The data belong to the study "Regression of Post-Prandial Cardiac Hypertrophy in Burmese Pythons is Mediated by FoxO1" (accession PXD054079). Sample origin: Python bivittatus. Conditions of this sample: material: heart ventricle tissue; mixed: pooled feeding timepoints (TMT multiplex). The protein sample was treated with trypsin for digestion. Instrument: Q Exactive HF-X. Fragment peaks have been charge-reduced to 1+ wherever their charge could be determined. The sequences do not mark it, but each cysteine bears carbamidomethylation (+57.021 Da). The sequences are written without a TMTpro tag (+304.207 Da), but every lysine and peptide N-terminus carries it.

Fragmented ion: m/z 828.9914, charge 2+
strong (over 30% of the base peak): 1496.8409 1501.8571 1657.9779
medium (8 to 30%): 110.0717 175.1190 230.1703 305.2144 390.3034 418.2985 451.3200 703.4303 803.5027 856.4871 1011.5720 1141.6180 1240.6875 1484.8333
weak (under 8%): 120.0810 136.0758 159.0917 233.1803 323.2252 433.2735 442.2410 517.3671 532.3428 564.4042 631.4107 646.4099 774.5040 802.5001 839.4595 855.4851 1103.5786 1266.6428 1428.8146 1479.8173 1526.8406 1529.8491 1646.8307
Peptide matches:
1) IVEGVPLWNGIR, probability 0.99
Modifications: only the fixed ones
Formula: C71[13C]7H126N18[15N]2O19
Calculated monoisotopic mass: 1655.9684 Da
Precursor error: -0.1 ppm
Bonds covered: 6 of 11
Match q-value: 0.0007
Protein: Delta(14)-sterol reductase LBR (LBR, A0A9F2WCL2)
Position in protein: 275-286
Protein's organism: Python bivittatus
Precursor neutral mass: 1655.968 Da
Residues the ladder does not order: P6-I11
Explained peaks: 159.0917 (imm. W), 175.1190 (y1), 305.2144 (intact tag), 390.3034 (a1), 418.2985 (b1), 442.2410 (y4-NH3), 517.3671 (b2), 646.4099 (b3), 703.4303 (b4), 774.5040 (a5), 802.5001 (b5), 855.4851 (y7), 1011.5720 (y9)